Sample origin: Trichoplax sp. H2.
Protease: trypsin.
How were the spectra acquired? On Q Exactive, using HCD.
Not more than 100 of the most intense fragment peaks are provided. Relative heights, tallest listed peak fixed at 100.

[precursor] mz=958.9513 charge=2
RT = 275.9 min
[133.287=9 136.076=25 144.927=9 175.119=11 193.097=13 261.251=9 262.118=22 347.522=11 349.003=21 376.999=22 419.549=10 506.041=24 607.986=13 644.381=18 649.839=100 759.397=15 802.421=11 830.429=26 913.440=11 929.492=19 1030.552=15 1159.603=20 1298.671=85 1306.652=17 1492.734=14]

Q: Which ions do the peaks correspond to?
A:
644.381: y6
759.397: y7
830.429: y8
929.492: y9
1030.552: y10
1159.603: y11
1306.652: y12
1492.734: y14
262.118: b3
136.076: immonium Y

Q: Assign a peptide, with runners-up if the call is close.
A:
1) GFGYADFETVADAQNAIK (confident)

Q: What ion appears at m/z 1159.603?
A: The peak at m/z 1159.603 is assigned to y11, which represents the last 11 residues (ETVADAQNAIK), charge 1+.

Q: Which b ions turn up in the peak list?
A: b3.

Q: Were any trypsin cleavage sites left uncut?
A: Count: 0.

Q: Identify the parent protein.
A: RRM domain-containing protein (TRIADDRAFT_57615, B3RZY1, Trichoplax adhaerens), residues 374 to 391.